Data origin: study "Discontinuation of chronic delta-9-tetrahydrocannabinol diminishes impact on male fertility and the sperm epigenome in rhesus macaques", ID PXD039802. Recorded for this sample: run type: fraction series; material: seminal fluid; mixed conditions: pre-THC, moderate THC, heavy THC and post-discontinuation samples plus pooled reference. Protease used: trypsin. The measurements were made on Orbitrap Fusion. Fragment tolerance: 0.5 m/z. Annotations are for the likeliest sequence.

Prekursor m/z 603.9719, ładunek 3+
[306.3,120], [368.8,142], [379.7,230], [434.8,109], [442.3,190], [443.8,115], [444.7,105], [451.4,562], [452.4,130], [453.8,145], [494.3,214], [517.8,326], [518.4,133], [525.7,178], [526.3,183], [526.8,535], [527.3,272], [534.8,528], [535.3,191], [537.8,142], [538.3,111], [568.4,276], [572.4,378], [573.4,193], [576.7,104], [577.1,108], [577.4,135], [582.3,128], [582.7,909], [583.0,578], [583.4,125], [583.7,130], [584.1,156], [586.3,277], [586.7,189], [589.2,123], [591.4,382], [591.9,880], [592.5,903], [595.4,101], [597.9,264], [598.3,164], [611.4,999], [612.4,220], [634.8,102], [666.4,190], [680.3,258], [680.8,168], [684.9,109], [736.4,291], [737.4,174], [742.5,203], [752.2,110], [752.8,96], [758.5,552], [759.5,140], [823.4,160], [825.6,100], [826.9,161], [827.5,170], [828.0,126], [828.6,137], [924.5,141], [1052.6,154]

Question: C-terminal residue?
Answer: Lysine [K].

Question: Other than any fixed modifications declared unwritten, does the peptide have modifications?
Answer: Yes (a TMTpro tag on the N-terminus, oxidation on M7, carbamidomethylation on C8 and a TMTpro tag on K9).

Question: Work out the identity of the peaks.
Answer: y1 +K(+304.21) 451.4; y2 +C(+57.02) 611.4; y2++ 306.3; y3 +M(+15.99) 758.5; y3++ 379.7; y4++ +Q 443.8; y5++ +T 494.3; y6++ +S 537.8; y8++ +MY 684.9; b1 +(+304.21)-H 442.3; b3 +MY 736.4; b3++ 368.8; b4 +S 823.4; b5 +T 924.5; b6 +Q 1052.6; b6++ 526.8; b8++ +M(+15.99)C(+57.02) 680.3; b6-H2O++ 517.8; b7-H2O++ 591.4; prec-H2O+++ 598.3; y1 isotope 452.4; y2 isotope 612.4; b3 isotope 737.4; y3 isotope 759.5

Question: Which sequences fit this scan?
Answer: (+304.21)-HMYSTQM(+15.99)C(+57.02)K(+304.21) [99%]

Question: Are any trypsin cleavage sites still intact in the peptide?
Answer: No missed sites.

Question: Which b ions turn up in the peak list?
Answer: b1, b3, b4, b5, b6 and b8.

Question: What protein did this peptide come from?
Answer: Prostate and testis expressed 4 (PATE4, G7NCX6), residues 62 to 70.

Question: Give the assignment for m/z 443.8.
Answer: It is y4++ at m/z 443.8: the last 4 residues (QMCK), charge 2+.